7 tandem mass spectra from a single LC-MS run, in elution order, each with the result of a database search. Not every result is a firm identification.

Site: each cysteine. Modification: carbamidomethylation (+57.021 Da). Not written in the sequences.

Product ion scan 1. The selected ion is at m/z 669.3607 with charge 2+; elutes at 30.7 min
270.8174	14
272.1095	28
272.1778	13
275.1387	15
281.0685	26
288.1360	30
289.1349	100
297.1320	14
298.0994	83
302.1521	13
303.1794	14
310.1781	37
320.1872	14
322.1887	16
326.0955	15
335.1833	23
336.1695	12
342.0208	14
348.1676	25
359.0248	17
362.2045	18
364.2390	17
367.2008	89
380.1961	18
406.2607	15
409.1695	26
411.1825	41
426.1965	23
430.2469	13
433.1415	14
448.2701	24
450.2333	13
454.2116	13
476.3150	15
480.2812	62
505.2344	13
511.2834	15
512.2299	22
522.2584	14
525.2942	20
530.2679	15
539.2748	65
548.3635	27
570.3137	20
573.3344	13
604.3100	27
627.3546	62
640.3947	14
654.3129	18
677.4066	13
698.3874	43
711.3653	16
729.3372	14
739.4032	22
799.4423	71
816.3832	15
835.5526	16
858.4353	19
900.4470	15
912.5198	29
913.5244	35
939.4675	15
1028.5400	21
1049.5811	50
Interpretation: KCHLTAFLGYK
Probability: 0.99
Modified residues: only the fixed ones
Monoisotopic mass: 1336.6962 Da
Taxon: Hordeum vulgare
Matched peaks:
270.8174	14	?
272.1095	28	b2-NH3
272.1778	13	?
275.1387	15	?
281.0685	26	?
288.1360	30	?
289.1349	100	b2
297.1320	14	?
298.0994	83	internal CH
302.1521	13	?
303.1794	14	?
310.1781	37	y2
320.1872	14	?
322.1887	16	?
326.0955	15	?
335.1833	23	?
336.1695	12	?
342.0208	14	?
348.1676	25	?
359.0248	17	?
362.2045	18	?
364.2390	17	?
367.2008	89	y3
380.1961	18	?
406.2607	15	?
409.1695	26	b3-NH3
411.1825	41	internal CHL
426.1965	23	b3
430.2469	13	?
433.1415	14	?
448.2701	24	?
450.2333	13	?
454.2116	13	?
476.3150	15	?
480.2812	62	y4
505.2344	13	?
511.2834	15	a4
512.2299	22	internal CHLT
522.2584	14	b4-NH3
525.2942	20	y9 2+
530.2679	15	?
539.2748	65	b4
548.3635	27	?
570.3137	20	?
573.3344	13	?
604.3100	27	?
627.3546	62	y5
640.3947	14	?
654.3129	18	?
677.4066	13	?
698.3874	43	y6
711.3653	16	b6
729.3372	14	?
739.4032	22	?
799.4423	71	y7
816.3832	15	?
835.5526	16	?
858.4353	19	b7
900.4470	15	?
912.5198	29	y8
913.5244	35	?
939.4675	15	?
1028.5400	21	b9
1049.5811	50	y9

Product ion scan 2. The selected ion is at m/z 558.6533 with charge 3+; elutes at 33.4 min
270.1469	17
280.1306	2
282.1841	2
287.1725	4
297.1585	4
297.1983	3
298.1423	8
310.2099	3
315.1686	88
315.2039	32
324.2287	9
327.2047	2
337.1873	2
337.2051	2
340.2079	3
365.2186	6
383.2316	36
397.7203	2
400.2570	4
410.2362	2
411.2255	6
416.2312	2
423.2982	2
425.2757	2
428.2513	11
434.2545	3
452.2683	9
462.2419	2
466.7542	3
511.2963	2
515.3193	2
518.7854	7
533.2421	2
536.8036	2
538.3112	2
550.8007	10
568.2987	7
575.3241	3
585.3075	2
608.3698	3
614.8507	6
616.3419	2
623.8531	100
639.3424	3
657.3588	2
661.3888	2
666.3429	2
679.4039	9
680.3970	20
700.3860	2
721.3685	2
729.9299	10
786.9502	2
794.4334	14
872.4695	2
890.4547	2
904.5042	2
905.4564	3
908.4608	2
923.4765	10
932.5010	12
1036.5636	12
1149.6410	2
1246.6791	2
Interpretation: TNVIPIIEDARHPAK
Probability: 0.99
Modified residues: none
Monoisotopic mass: 1672.9261 Da
Matched peaks:
270.1469	17	?
280.1306	2	?
282.1841	2	?
287.1725	4	a3
297.1585	4	b3-H2O
297.1983	3	?
298.1423	8	b3-NH3
310.2099	3	?
315.1686	88	b3
315.2039	32	y3
324.2287	9	internal IPI
327.2047	2	internal NVI
337.1873	2	?
337.2051	2	?
340.2079	3	y6 2+
365.2186	6	?
383.2316	36	?
397.7203	2	y7 2+
400.2570	4	a4
410.2362	2	b4-H2O
411.2255	6	b4-NH3
416.2312	2	?
423.2982	2	internal VIPI
425.2757	2	?
428.2513	11	b4
434.2545	3	y4-H2O
452.2683	9	y4
462.2419	2	y8 2+
466.7542	3	?
511.2963	2	?
515.3193	2	?
518.7854	7	y9 2+
533.2421	2	?
536.8036	2	?
538.3112	2	?
550.8007	10	?
568.2987	7	internal PIIED
575.3241	3	y10 2+
585.3075	2	?
608.3698	3	y5
614.8507	6	y11-H2O 2+
616.3419	2	?
623.8531	100	y11 2+
639.3424	3	internal PIIEDA
657.3588	2	?
661.3888	2	?
666.3429	2	?
679.4039	9	y6
680.3970	20	y12 2+
700.3860	2	?
721.3685	2	?
729.9299	10	y13 2+
786.9502	2	y14 2+
794.4334	14	y7
872.4695	2	?
890.4547	2	?
904.5042	2	?
905.4564	3	y8-H2O
908.4608	2	?
923.4765	10	y8
932.5010	12	?
1036.5636	12	y9
1149.6410	2	y10
1246.6791	2	?

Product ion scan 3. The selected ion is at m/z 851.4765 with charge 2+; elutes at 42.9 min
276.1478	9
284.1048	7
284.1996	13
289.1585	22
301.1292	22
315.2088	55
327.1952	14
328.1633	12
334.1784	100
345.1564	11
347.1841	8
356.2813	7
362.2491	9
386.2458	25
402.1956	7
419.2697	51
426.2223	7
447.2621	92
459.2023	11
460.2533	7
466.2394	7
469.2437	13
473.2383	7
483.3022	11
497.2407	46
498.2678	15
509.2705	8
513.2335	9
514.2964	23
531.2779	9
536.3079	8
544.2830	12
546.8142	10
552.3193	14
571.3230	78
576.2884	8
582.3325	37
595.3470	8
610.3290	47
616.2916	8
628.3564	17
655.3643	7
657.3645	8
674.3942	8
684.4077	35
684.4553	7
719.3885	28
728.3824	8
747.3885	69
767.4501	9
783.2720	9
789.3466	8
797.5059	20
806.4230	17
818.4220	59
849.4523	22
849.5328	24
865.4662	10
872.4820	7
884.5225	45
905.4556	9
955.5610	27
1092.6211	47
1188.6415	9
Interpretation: YGLIYHASLIGQAAPK
Probability: 0.99
Modified residues: none
Monoisotopic mass: 1700.9250 Da
Matched peaks:
276.1478	9	?
284.1048	7	?
284.1996	13	internal GLI
289.1585	22	?
301.1292	22	internal YH
315.2088	55	y3
327.1952	14	?
328.1633	12	internal GQAA
334.1784	100	b3
345.1564	11	?
347.1841	8	?
356.2813	7	?
362.2491	9	?
386.2458	25	y4
402.1956	7	?
419.2697	51	a4
426.2223	7	?
447.2621	92	b4
459.2023	11	internal YHAS
460.2533	7	?
466.2394	7	?
469.2437	13	?
473.2383	7	?
483.3022	11	?
497.2407	46	?
498.2678	15	?
509.2705	8	?
513.2335	9	?
514.2964	23	y5
531.2779	9	?
536.3079	8	?
544.2830	12	?
546.8142	10	y11 2+
552.3193	14	?
571.3230	78	y6
576.2884	8	?
582.3325	37	a5
595.3470	8	?
610.3290	47	b5
616.2916	8	?
628.3564	17	?
655.3643	7	?
657.3645	8	?
674.3942	8	?
684.4077	35	y7
684.4553	7	?
719.3885	28	a6
728.3824	8	?
747.3885	69	b6
767.4501	9	?
783.2720	9	?
789.3466	8	?
797.5059	20	?
806.4230	17	?
818.4220	59	b7
849.4523	22	?
849.5328	24	?
865.4662	10	?
872.4820	7	?
884.5225	45	y9
905.4556	9	b8
955.5610	27	y10
1092.6211	47	y11
1188.6415	9	b11

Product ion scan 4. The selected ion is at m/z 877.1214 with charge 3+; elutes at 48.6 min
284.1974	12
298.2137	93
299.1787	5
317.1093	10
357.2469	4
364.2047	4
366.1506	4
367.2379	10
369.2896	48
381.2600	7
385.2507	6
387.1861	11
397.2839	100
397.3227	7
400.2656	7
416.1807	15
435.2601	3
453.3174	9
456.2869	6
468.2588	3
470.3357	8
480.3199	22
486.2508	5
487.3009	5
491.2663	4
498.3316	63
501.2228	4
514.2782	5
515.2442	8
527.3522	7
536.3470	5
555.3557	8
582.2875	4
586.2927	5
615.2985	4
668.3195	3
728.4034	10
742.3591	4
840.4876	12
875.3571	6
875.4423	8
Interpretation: LALVTGGDIASTFDNPESVKLGHCK
Probability: 0.90
Modified residues: only the fixed ones
Monoisotopic mass: 2628.3218 Da
Matched peaks:
284.1974	12	internal ALV
298.2137	93	b3
299.1787	5	?
317.1093	10	?
357.2469	4	?
364.2047	4	?
366.1506	4	?
367.2379	10	?
369.2896	48	a4
381.2600	7	?
385.2507	6	?
387.1861	11	?
397.2839	100	b4
397.3227	7	?
400.2656	7	?
416.1807	15	?
435.2601	3	?
453.3174	9	?
456.2869	6	?
468.2588	3	?
470.3357	8	a5
480.3199	22	b5-H2O
486.2508	5	?
487.3009	5	?
491.2663	4	?
498.3316	63	b5
501.2228	4	y4
514.2782	5	?
515.2442	8	?
527.3522	7	?
536.3470	5	?
555.3557	8	b6
582.2875	4	?
586.2927	5	?
615.2985	4	?
668.3195	3	?
728.4034	10	?
742.3591	4	?
840.4876	12	b9
875.3571	6	?
875.4423	8	?

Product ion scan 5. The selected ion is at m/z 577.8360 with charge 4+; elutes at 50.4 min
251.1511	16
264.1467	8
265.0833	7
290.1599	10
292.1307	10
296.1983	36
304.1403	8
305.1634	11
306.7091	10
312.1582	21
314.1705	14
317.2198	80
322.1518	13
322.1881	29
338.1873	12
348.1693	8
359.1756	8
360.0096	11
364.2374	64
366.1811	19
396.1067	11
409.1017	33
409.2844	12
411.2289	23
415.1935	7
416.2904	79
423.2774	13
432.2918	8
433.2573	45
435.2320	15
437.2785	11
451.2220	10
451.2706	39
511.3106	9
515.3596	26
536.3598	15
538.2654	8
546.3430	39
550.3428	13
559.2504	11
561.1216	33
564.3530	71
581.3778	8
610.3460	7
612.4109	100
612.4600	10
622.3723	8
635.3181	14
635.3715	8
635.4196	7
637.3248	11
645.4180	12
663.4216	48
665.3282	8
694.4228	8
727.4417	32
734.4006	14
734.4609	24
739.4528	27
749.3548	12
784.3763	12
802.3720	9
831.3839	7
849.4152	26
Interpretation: IHLSLVANPSHLEAVDPVVIGK
Probability: 0.99
Modified residues: none
Monoisotopic mass: 2307.2951 Da
Matched peaks:
251.1511	16	b2
264.1467	8	?
265.0833	7	?
290.1599	10	?
292.1307	10	?
296.1983	36	internal PVV
304.1403	8	internal PSH-H2O
305.1634	11	?
306.7091	10	y6 2+
312.1582	21	internal VDP
314.1705	14	internal LEA
317.2198	80	y3
322.1518	13	internal PSH
322.1881	29	?
338.1873	12	internal HLS
348.1693	8	?
359.1756	8	?
360.0096	11	?
364.2374	64	b3
366.1811	19	?
396.1067	11	?
409.1017	33	?
409.2844	12	internal PVVI
411.2289	23	internal VDPV
415.1935	7	?
416.2904	79	y4
423.2774	13	a4
432.2918	8	?
433.2573	45	b4-H2O
435.2320	15	?
437.2785	11	?
451.2220	10	?
451.2706	39	b4
511.3106	9	?
515.3596	26	y5
536.3598	15	a5
538.2654	8	?
546.3430	39	b5-H2O
550.3428	13	?
559.2504	11	?
561.1216	33	?
564.3530	71	b5
581.3778	8	?
610.3460	7	?
612.4109	100	y6
612.4600	10	?
622.3723	8	?
635.3181	14	internal PSHLEA
635.3715	8	?
635.4196	7	?
637.3248	11	?
645.4180	12	b6-H2O
663.4216	48	b6
665.3282	8	?
694.4228	8	?
727.4417	32	y7
734.4006	14	?
734.4609	24	b7
739.4528	27	?
749.3548	12	?
784.3763	12	?
802.3720	9	?
831.3839	7	?
849.4152	26	?

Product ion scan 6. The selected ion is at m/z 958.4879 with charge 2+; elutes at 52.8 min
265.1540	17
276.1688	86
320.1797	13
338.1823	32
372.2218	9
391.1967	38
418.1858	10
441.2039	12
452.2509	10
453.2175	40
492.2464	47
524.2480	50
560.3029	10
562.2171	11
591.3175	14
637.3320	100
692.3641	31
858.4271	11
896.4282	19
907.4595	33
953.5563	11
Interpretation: SLHDALCVLSQTVTDTR
Probability: 0.99
Modified residues: only the fixed ones
Monoisotopic mass: 1914.9469 Da
Taxon: Hordeum vulgare
Matched peaks:
265.1540	17	?
276.1688	86	y2
320.1797	13	b3-H2O
338.1823	32	b3
372.2218	9	?
391.1967	38	y3
418.1858	10	?
441.2039	12	?
452.2509	10	?
453.2175	40	b4
492.2464	47	y4
524.2480	50	b5
560.3029	10	y10 2+
562.2171	11	?
591.3175	14	y5
637.3320	100	b6
692.3641	31	y6
858.4271	11	y15 2+
896.4282	19	b8
907.4595	33	y8
953.5563	11	?

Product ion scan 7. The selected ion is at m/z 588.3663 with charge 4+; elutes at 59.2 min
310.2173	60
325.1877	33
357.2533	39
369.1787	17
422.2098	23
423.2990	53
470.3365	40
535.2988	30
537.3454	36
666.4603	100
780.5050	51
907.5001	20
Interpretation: LLTGITIAHGGVIPNINPVLLPK
Probability: 0.60
Matched peaks:
310.2173	60	b3-H2O
325.1877	33	internal IPN
357.2533	39	y3
369.1787	17	?
422.2098	23	?
423.2990	53	internal PVLL
470.3365	40	y4
535.2988	30	?
537.3454	36	?
666.4603	100	y6
780.5050	51	y7
907.5001	20	?

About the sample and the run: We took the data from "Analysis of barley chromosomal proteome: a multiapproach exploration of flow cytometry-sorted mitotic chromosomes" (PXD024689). The sample under study is from Hordeum vulgare. Recorded for this sample: strain: Morex. The protein sample was treated with trypsin for digestion. Mass spectrometer: maXis.